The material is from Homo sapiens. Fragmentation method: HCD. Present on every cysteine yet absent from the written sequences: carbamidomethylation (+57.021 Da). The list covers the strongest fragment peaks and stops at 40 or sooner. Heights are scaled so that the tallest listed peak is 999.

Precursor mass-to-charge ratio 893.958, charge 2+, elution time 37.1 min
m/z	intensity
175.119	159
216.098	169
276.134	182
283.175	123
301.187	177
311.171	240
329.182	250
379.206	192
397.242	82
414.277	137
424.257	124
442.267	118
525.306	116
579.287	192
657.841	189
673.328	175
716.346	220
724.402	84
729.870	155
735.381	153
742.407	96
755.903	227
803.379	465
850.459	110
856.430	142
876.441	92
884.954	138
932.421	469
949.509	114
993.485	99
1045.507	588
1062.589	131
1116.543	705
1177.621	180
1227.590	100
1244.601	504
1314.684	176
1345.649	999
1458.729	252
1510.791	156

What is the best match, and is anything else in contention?
AGSLLTQALESHAEGFR
Est. probability: 99%
Other contenders: none in contention

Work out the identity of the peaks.
* 175.119 = y1
* 216.098 = b3
* 301.187 = a4
* 311.171 = b4-H2O
* 329.182 = b4
* 379.206 = y3
* 424.257 = b5-H2O
* 442.267 = b5
* 525.306 = b6-H2O
* 579.287 = y5
* 673.328 = y12++
* 716.346 = y6
* 724.402 = b8-H2O
* 729.870 = y13++
* 742.407 = b8
* 803.379 = y7
* 884.954 = precursor-H2O++
* 932.421 = y8
* 1045.507 = y9
* 1116.543 = y10
* 1244.601 = y11
* 1345.649 = y12
* 1458.729 = y13

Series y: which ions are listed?
y1, y3, y5, y6, y7, y8, y9, y10, y11, y12 and y13.

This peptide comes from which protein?
Mannosyl-oligosaccharide glucosidase (MOGS, Q13724), residues 353 to 369.